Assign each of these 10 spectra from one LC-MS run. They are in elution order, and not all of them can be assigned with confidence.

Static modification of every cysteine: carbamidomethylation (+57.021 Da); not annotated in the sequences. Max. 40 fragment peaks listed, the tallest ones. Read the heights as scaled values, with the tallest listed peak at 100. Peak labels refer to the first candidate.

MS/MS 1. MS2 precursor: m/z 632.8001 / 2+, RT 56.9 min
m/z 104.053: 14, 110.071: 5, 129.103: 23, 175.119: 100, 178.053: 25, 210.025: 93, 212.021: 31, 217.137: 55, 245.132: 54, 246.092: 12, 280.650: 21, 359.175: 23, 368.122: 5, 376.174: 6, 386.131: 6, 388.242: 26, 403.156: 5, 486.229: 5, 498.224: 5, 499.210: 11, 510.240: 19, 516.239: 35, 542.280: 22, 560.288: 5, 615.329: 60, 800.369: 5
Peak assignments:
175.119: y1
388.242: y3
560.288: y5
510.240: y10(2+)
245.132: b2
376.174: b3
542.280: y5-H2O
800.369: y8-NH3
217.137: a2
104.053: imm(M)
Peptide matches:
1) MLMAAADGDGRR with an M+1 precursor (confidence 85%)
Calculated mass: 1262.5860 Da

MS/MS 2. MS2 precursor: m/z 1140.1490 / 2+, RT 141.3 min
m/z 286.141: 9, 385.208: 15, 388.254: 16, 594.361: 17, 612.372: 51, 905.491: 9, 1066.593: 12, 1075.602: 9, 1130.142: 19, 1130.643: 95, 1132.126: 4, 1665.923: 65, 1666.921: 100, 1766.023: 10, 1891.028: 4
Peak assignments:
388.254: y4
1665.923: y16
286.141: b3
385.208: b4
612.372: b6
594.361: b6-H2O
1130.142: prec-H2O(2+)
1130.643: prec-NH3(2+)
1666.921: y16 M+1
Peptide matches:
1) EVGVKVPVVVRLEGNNAELGAK with an M+2 precursor (confidence 25%)
2) EVGVKVPVVVRLEGN[+0.9840]NAELGAK with an M+1 precursor (confidence 20%)
3) EVGVKVPVVVRLEGNN[+0.9840]AELGAK with an M+1 precursor (confidence 15%)
Either deamidation, or the instrument picked a heavier isotope.

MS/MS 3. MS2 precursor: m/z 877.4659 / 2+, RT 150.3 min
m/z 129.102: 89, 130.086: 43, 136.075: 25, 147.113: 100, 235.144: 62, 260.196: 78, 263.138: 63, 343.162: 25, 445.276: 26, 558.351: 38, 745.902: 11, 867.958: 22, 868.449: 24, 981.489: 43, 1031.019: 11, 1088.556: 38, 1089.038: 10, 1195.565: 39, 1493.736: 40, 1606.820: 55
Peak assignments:
147.113: y1
260.196: y2
445.276: y5
745.902: y15(2+)
263.138: b2
1195.565: b11
1493.736: b15
1606.820: b16
129.102: y1-H2O
130.086: y1-NH3
235.144: a2
867.958: prec-H2O(2+)
868.449: prec-NH3(2+)
136.075: imm(Y)
Peptide matches:
1) VYASADRFGVELGGALK with an M+1 precursor (confidence 90%)
Calculated mass: 1751.9206 Da

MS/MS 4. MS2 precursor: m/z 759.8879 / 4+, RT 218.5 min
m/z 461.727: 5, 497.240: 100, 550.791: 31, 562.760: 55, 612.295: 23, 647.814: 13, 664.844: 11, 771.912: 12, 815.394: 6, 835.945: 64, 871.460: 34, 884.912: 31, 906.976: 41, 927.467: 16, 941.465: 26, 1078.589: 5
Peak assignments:
550.791: y11(2+)
664.844: y13(2+)
771.912: y15(2+)
835.945: y17(2+)
871.460: y18(2+)
906.976: y19(2+)
461.727: b8(2+)
497.240: b9(2+)
562.760: b10(2+)
612.295: b11(2+)
647.814: b12(2+)
Peptide matches:
1) DEALRHAEAMVAAGATLIDIGGESTRPGAR with an M+1 precursor (confidence 90%)
Calculated mass: 3034.5254 Da

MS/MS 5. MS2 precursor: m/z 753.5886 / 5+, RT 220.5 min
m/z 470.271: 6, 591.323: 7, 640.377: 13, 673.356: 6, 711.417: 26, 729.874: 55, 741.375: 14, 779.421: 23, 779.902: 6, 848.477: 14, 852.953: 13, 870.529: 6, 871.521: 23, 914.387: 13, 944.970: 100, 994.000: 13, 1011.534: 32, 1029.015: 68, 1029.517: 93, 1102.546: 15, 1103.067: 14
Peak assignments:
470.271: y4
640.377: y6
711.417: y7
848.477: y8
1011.534: y9
591.323: y11(2+)
729.874: y13(2+)
779.421: y14(2+)
852.953: y15(2+)
944.970: b17(2+)
1029.015: b19(2+)
1102.546: b20(2+)
1029.517: b19(2+) M+1
Peptide matches:
1) AGTAYLFLANHRDIVMDPAFVNYAVYHAGLPTPR with an M+3 precursor (confidence 90%)
Calculated mass: 3759.8984 Da

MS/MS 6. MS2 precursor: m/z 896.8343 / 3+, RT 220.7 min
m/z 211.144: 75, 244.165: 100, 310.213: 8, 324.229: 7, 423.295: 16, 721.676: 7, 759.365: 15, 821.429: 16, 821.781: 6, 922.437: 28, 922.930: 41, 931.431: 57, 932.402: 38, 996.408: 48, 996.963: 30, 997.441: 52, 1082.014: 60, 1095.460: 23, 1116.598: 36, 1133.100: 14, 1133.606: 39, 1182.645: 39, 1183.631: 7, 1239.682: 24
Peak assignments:
244.165: y2
1116.598: y10
1133.100: y20(2+)
1182.645: y21(2+)
211.144: b2
324.229: b3
423.295: b4
310.213: internal-PIV
1133.606: y20(2+) M+1
Peptide matches:
1) LPIVITRPFNYTGVGQAENFLLPK with an M+1 precursor (confidence 60%)

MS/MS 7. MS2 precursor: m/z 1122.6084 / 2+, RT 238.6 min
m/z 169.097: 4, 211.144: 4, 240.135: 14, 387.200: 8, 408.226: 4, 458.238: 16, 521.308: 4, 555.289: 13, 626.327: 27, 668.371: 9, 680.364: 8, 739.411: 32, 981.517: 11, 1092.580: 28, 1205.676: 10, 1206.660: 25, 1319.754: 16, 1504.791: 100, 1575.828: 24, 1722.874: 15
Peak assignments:
680.364: y6
1504.791: y14
1575.828: y15
1722.874: y16
981.517: y19(2+)
211.144: b2
521.308: b6
668.371: b7
739.411: b8
169.097: internal-PA
240.135: internal-APA
387.200: internal-PAAF
408.226: internal-PAPAA
458.238: internal-PAAFA
555.289: internal-PAPAAF
Peptide matches:
1) IPAPAAFAPSSLNNVLGEYLAK with an M+1 precursor (confidence 90%)
Calculated mass: 2242.1998 Da

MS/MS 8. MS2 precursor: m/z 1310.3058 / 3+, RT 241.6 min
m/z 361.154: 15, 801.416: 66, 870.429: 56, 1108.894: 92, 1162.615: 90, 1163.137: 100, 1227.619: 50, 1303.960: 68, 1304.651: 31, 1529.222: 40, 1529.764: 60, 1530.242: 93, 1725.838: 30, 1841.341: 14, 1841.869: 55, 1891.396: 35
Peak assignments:
870.429: y8
801.416: y14(2+)
1162.615: y21(2+)
361.154: b3
1529.222: b27(2+)
1841.341: b33(2+)
1227.619: y11-H2O
1303.960: prec-NH3(3+)
Peptide matches:
1) SCLAGDIFGEYQFDRPLAIGDRLSFIDTAGYTMVK with an M+2 precursor (confidence 60%)

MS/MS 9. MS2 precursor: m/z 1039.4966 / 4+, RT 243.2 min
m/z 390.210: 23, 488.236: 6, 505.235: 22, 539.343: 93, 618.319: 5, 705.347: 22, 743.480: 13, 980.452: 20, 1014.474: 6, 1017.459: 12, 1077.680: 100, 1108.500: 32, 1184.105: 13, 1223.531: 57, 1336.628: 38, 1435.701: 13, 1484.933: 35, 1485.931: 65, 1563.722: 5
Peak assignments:
390.210: y3
505.235: y4
618.319: y5
705.347: y6
980.452: y8
1108.500: y10
1223.531: y11
1336.628: y12
1435.701: y13
1563.722: y14
488.236: b5
1017.459: b10-H2O
Peptide matches:
1) TSAVEMESTVSNLNITDAQSAQQAIQVLDGAM[+15.9949]QSLDSQR with an M+2 precursor (confidence 70%)
2) TSAVEMESTVSNLN[+0.9840]ITDAQSAQQAIQVLDGAM[+15.9949]QSLDSQR with an M+1 precursor (confidence 5%)
3) TSAVEMESTVSN[+0.9840]LNITDAQSAQQAIQVLDGAM[+15.9949]QSLDSQR with an M+1 precursor (confidence 5%)
Either deamidation, or the instrument picked a heavier isotope.

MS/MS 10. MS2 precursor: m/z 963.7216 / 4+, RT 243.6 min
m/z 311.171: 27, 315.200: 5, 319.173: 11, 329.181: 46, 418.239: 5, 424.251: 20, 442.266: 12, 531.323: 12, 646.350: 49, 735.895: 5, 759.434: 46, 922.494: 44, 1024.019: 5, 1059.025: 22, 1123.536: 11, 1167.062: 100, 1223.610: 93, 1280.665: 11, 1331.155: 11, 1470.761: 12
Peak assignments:
319.173: y3
418.239: y4
531.323: y5
646.350: y6
759.434: y7
922.494: y8
Peptide matches:
1) ATLAGTYLEDNYPDVEIKLYDTQENAYLDLVSGR with an M+2 precursor (confidence 40%)
2) ATLAGTYLEDN[+0.9840]YPDVEIKLYDTQENAYLDLVSGR with an M+1 precursor (confidence 10%)
3) ATLAGTYLEDNYPDVEIKLYDTQEN[+0.9840]AYLDLVSGR with an M+1 precursor (confidence 5%)
Either deamidation, or the instrument picked a heavier isotope.

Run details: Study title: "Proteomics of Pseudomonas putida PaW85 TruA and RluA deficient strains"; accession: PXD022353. The sample was taken from Pseudomonas putida KT2440. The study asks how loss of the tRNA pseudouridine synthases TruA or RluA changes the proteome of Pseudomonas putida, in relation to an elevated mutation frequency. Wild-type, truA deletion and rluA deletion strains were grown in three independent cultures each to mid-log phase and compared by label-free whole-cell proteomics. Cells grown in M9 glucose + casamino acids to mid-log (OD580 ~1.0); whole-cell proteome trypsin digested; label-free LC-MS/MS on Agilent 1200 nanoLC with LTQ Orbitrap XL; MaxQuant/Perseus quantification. The sample: strain: PaW85 (KT2440 isogenic); material: whole cells; genotype: rluA deletion; medium: M9 glucose + casamino acids; time: mid-log phase. The digesting enzyme was trypsin. What were the spectra measured on? LTQ Orbitrap XL.